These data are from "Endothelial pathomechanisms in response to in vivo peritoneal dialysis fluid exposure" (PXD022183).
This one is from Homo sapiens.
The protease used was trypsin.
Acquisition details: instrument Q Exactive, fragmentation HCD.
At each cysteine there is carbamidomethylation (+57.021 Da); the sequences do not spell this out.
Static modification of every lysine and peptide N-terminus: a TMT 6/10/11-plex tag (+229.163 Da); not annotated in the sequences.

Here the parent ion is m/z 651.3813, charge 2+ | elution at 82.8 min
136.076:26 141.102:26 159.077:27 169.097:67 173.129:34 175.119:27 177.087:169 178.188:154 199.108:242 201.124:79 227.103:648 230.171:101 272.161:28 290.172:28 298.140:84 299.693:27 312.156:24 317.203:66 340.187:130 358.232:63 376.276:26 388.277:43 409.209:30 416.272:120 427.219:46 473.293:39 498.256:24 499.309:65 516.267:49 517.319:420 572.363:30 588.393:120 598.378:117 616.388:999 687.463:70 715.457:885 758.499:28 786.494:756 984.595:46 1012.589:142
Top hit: SVTVVAPELSA
Confidence: 99%
Next best: none found
Mods: only the fixed ones
Formula: C55[13C]4H101N12[15N]O19
Theoretical neutral mass: 1300.7441 Da
Precursor error: +3.0 ppm
Matched intensity: 93%
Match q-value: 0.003
Source protein: Protein 4.2 (EPB42, P16452)
Protein's organism: Homo sapiens
Neutral mass: 1300.748 Da
Residues whose order the peaks leave open: P7-E8, S10-A11
Fragment assignments: {"y2": 177.087, "y3": 290.172, "y5": 516.267, "b1": 317.203, "b2": 416.272, "b3": 517.319, "b4": 616.388, "b5": 715.457, "b6": 786.494, "b8": 1012.589, "y2-H2O": 159.077, "y3-H2O": 272.161, "y5-H2O": 498.256, "b3-H2O": 499.309, "b4-H2O": 598.378, "a2": 388.277, "a4": 588.393, "a5": 687.463, "a6": 758.499, "a8": 984.595, "int. AP-CO": 141.102, "int. AP": 169.097, "int. VT-CO": 173.129, "int. PE-CO": 199.108, "int. VT": 201.124, "int. PE": 227.103, "int. APE": 298.140, "int. PEL": 340.187, "int. PELS": 427.219, "cleaved tag": 230.171}